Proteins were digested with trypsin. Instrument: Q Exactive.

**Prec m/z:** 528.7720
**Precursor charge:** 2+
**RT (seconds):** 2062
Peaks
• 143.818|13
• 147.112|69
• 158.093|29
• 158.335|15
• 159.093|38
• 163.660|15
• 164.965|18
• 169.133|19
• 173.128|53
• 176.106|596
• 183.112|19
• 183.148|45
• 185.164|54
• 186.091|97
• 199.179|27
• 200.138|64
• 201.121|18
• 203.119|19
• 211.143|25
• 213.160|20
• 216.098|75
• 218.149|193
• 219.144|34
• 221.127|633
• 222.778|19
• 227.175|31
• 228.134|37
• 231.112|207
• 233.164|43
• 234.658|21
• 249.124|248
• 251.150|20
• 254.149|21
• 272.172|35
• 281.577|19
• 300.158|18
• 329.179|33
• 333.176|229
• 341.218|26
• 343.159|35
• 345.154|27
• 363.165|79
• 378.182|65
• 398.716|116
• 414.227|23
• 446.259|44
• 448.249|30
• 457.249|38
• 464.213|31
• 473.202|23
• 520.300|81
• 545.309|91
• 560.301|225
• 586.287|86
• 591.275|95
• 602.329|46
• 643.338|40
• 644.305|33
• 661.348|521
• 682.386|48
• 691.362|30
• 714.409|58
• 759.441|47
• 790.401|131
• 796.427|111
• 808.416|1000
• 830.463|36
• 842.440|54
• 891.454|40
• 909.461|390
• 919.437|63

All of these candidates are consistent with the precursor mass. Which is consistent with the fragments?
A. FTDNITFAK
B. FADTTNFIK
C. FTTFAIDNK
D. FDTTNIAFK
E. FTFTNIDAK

E
A count of matched b and y ions gives 6 for A, 2 for B, 5 for C, 2 for D and 9 for E.

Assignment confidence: 0.99
Peak identities: 808.416 -> y7; 221.127 -> a2; 661.348 -> y6; 909.461 -> y8; 249.124 -> b2; 333.176 -> y3; 560.301 -> y5; 231.112 -> b2-H2O; 218.149 -> y2; 790.401 -> y7-H2O; 363.165 -> FTN internal; 216.098 -> TN internal; 147.112 -> y1; 378.182 -> b3-H2O; 200.138 -> y2-H2O; 446.259 -> y4; 643.338 -> y6-H2O; 891.454 -> y8-H2O; 228.134 -> NI internal; 343.159 -> NID internal; 329.179 -> TNI internal; 464.213 -> TFTN internal; 345.154 -> FTN-H2O internal; 201.121 -> y2-NH3